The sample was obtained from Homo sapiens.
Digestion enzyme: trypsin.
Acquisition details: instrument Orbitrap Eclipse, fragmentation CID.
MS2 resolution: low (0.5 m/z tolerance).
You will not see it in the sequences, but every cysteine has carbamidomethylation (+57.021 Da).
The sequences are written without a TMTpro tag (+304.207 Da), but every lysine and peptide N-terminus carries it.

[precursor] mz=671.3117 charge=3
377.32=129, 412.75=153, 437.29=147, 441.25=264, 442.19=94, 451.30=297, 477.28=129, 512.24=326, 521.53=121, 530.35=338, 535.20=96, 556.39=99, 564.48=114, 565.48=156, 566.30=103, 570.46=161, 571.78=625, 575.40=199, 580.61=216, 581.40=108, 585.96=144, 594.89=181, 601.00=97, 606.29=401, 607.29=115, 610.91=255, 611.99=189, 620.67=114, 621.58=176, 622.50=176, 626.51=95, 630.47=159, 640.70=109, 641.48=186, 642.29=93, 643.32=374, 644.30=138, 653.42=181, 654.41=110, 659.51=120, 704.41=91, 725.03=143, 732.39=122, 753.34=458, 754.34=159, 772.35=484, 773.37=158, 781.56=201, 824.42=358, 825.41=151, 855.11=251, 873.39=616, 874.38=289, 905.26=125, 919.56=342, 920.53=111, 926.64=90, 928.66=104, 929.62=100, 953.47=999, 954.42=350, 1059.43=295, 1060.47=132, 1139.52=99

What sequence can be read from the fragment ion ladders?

Since the precursor at m/z 671.3117 has charge 3+, its neutral mass is 2010.913 Da.

y ladder (C-terminus first), start = water + proton (19.018):
y? 441.25: +422.23 = a gap, not read here
y? 512.24: +70.99 = A
y? 643.32: +131.08 = M
y? 772.35: +129.03 = E
y? 873.39: +101.04 = T
y? 1059.43: +186.04 = W
Subtracting the last y ion from MH+: 952.49 = a gap, not read here

In the b series, reading runs from the N-terminus and begins at a proton (1.007):
b2 535.20: +534.19 = tentatively D + D, or E + T, or M + V, after taking off the terminal +304.21, order unknown
b3 606.29: +71.09 = A
b4 753.34: +147.05 = F
b5 824.42: +71.08 = A
b6 953.47: +129.05 = E
b7 1139.52: +186.05 = W

Combined: <gap 534.19>AFAEWTEMA<gap 422.23>. These steps give only the mass of each gap.

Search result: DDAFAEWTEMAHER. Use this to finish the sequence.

534.19: (tmtpro)-DD, 534.261 by calculation
422.23: HER, 422.203 by calculation
The peptide's calculated mass is 2010.907 Da.

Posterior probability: 0.99
Matched peaks: 437.29 y7^2+ | 441.25 y3 | 442.19 y3 13C | 512.24 y4 | 530.35 y8^2+ | 535.20 b2 | 570.46 b7^2+ | 594.89 y9^2+ | 606.29 b3 | 607.29 b3 13C | 630.47 y10^2+ | 643.32 y5 | 644.30 y5 13C | 753.34 b4 | 772.35 y6 | 773.37 y6 13C | 824.42 b5 | 825.41 b5 13C | 855.11 b12^2+ | 873.39 y7 | 874.38 y7 13C | 919.56 b13^2+ | 953.47 b6 | 954.42 b6 13C | 1059.43 y8 | 1060.47 y8 13C | 1139.52 b7